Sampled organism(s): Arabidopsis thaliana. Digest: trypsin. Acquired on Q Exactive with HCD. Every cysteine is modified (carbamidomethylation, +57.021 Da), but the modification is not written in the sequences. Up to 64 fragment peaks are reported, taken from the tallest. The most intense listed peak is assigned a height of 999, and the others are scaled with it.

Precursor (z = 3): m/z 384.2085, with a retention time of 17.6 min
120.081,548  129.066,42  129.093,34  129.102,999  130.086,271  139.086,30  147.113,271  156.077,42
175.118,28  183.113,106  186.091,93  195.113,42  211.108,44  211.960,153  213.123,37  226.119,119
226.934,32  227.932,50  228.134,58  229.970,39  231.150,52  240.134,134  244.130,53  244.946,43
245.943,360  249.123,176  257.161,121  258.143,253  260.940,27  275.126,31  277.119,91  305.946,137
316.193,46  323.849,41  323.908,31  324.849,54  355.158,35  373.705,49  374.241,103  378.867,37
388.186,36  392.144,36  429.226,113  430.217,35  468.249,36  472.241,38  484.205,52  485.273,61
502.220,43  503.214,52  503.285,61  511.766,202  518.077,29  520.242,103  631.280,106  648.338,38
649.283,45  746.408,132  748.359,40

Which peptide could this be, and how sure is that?
KFEDKEVQK
How sure: almost certain, 99%
Other contenders: none close

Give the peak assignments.
ion	m/z
y1	147.113
y3	374.241
y4	503.285
y5 2+	316.193
y6	746.408
y6 2+	373.705
y8 2+	511.766
b4	520.242
b5	648.338
y1-H2O	129.102
y1-NH3	130.086
y2-H2O	257.161
y2-NH3	258.143
y4-H2O	485.273
y7-H2O 2+	429.226
b3-NH3	388.186
b4-NH3	503.214
b7-NH3 2+	430.217
internal FED	392.144
internal DKEV	472.241
internal EDKE	502.220
imm F	120.081

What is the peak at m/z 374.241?
m/z 374.241: y3, the last 3 residues (VQK), charge 1+.